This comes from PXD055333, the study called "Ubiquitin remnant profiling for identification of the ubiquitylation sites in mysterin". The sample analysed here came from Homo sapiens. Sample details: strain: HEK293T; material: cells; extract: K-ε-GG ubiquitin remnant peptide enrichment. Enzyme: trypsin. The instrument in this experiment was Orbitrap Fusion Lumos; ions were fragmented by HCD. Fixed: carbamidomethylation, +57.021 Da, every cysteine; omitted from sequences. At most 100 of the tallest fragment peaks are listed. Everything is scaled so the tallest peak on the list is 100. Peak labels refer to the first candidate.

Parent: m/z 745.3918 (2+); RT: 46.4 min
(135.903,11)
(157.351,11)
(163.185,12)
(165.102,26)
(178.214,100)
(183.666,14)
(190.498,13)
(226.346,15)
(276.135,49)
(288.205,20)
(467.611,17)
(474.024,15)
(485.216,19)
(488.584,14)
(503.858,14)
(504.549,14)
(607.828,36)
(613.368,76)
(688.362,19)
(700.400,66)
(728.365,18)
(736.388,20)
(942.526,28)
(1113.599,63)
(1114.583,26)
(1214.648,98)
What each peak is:
- y2, 288.205
- y5, 613.368
- y6, 700.400
- y9, 1113.599
- y10, 1214.648
- y10²⁺, 607.828
- b2, 276.135
- parent-H2O²⁺, 736.388
Peptide matches:
1) FQTGNK(+114.04)SPEVLR	0.99
Modified residues: a diglycine remnant of ubiquitin on K6; Chemical formula: C64H104N20O21; Mass error: +0.4 ppm; Explained intensity: 53%; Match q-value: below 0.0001; From protein: Chloride channel CLIC-like protein 1 (CLCC1, Q96S66)